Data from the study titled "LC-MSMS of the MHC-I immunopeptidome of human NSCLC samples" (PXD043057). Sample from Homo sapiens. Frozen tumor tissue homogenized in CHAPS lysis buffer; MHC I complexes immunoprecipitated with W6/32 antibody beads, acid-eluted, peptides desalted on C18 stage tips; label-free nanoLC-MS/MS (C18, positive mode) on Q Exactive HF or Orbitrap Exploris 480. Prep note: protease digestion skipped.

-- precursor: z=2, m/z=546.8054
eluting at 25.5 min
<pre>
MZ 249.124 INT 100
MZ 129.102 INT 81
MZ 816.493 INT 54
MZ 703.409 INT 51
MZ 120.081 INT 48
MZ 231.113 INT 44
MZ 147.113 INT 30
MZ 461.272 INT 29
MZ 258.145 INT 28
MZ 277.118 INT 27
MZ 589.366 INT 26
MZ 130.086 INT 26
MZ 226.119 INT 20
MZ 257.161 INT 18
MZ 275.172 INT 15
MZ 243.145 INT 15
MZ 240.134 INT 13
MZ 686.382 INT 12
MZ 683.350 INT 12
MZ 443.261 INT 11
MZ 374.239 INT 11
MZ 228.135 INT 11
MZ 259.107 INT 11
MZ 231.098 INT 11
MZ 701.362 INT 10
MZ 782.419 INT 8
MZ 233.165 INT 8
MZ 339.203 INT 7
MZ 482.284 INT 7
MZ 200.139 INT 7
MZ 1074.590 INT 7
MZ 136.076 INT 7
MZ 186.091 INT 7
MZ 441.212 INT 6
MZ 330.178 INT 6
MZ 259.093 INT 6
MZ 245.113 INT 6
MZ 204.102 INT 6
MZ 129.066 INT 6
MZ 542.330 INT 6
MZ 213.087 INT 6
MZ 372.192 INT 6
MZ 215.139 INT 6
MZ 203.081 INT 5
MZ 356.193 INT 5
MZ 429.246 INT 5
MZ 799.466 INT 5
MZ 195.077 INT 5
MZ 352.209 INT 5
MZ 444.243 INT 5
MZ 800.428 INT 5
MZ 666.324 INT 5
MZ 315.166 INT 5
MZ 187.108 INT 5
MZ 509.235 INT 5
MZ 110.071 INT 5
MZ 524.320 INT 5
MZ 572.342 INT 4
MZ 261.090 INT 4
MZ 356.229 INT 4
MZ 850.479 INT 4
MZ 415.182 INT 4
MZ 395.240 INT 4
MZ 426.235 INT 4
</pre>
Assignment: EFLNKSVQK
Posterior probability: 99%
Modifications: none
Formula: C49H81N13O15
Bonds covered: 8 of 8
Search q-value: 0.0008
Protein match: Caldesmon (CALD1, Q05682)
Organism: Homo sapiens
Observed mass: 1091.596 Da
Residues the ladder does not order: none
Explained peaks: 120.081 [imm(F)] | 129.102 [y_1-H2O] | 130.086 [y_1-NH3] | 147.113 [y_1] | 187.108 [int SV] | 200.139 [int LN-CO] | 228.135 [int LN] | 243.145 [int NK] | 249.124 [a_2] | 257.161 [y_2-H2O] | 258.145 [y_2-NH3] | 259.107 [b_2-H2O] | 275.172 [y_2] | 277.118 [b_2] | 315.166 [int SVQ] | 330.178 [int NKS] | 352.209 [y_6 2+] | 356.229 [y_3-H2O] | 372.192 [b_3-H2O] | 374.239 [y_3] | 429.246 [int NKSV] | 443.261 [y_4-H2O] | 444.243 [y_4-NH3] | 461.272 [y_4] | 482.284 [y_8 2+] | 572.342 [y_5-NH3] | 589.366 [y_5] | 686.382 [y_6-NH3] | 701.362 [b_6-H2O] | 703.409 [y_6] | 799.466 [y_7-NH3] | 800.428 [b_7-H2O] | 816.493 [y_7]